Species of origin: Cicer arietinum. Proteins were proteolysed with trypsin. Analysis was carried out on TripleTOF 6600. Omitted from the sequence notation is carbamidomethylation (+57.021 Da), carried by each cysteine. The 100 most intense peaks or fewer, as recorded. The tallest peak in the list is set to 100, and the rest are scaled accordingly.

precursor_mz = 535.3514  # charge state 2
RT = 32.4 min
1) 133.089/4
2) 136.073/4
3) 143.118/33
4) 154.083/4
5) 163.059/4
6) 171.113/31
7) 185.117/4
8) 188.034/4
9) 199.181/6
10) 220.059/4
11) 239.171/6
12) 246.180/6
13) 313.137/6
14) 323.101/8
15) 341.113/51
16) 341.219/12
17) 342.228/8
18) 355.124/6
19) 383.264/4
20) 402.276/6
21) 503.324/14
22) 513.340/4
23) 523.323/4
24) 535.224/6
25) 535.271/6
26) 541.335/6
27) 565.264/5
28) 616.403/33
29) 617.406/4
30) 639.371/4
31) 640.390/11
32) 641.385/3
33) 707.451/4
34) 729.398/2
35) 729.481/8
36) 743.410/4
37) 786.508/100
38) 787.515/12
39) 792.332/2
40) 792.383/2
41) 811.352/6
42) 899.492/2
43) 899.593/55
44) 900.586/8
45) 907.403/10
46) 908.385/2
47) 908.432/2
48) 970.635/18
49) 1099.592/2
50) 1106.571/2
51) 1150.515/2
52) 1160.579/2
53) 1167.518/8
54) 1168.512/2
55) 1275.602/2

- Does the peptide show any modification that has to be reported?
  The answer is no.

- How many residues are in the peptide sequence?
  11 amino acid residues.

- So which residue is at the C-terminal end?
  K, that is, lysine.

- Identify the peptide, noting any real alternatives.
  1. VAIGILTGVVK - near certain, 99%

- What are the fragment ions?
  246.18 is y2 | 402.28 is y4 | 503.32 is y5 | 616.40 is y6 | 729.48 is y7 | 786.51 is y8 | 899.59 is y9 | 970.64 is y10 | 171.11 is b2 | 341.22 is b4 | 707.45 is b8-H2O | 143.12 is a2 | 617.41 is y6 13C | 787.52 is y8 13C

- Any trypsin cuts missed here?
  Missed sites: 0.

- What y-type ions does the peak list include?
  y2, y4, y5, y6, y7, y8, y9 and y10.

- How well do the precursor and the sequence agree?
  Computed m/z 535.3526, giving -2.3 ppm error.